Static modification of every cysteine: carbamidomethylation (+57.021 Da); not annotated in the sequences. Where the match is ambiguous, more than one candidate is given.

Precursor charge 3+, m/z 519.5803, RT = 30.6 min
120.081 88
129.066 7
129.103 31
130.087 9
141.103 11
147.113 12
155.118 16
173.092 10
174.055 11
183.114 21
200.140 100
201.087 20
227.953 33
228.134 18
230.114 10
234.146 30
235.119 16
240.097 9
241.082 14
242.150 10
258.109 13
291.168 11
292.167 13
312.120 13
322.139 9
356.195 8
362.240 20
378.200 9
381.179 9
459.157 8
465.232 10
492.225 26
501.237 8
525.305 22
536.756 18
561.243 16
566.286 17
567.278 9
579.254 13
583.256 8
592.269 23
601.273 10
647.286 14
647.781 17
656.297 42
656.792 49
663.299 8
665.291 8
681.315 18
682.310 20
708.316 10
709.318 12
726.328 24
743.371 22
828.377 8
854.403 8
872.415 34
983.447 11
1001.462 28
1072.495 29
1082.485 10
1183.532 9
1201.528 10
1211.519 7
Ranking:
- NLQEAEEW(+31.99)YKSK (prob. 0.90)
PTMs: dioxidation on W8
Molecular formula: C68H101N17O25
Monoisotopic mass: 1555.7155 Da
Mass error: +2.3 ppm
Matched intensity: 57%
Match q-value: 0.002
Observed mass: 1555.719 Da
What each peak is:
200.140 a2+
656.792 y10-NH3++
656.297 y10-H2O++
872.415 y6+
129.103 y1-H2O+
234.146 y2+
1072.495 y8+
1001.462 y7+
492.225 y7-H2O++
592.269 y9-H2O++
525.305 y4+
743.371 y5+
201.087 internal EA
362.240 y3+
536.756 y8++
228.134 b2+
292.167 internal YK
258.109 internal QE
147.113 y1+
983.447 y7-H2O+
173.092 internal EA-CO
242.150 internal LQ
230.114 internal QE-CO
601.273 y9++
1201.528 y9+
130.087 y1-NH3+
1183.532 y9-H2O+
240.097 internal QE-H2O
854.403 y6-H2O+
501.237 y7++
356.195 b3+

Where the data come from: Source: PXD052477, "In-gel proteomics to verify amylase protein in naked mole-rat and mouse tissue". The study's record names Mus musculus and Heterocephalus glaber. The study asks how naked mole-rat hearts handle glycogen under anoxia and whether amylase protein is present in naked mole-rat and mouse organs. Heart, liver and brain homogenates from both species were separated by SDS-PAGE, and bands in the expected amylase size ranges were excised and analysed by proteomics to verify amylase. The sample: extract: in-gel tryptic digest. For digestion, trypsin was used. MS2 spectra: HCD, acquired on Orbitrap Exploris 480.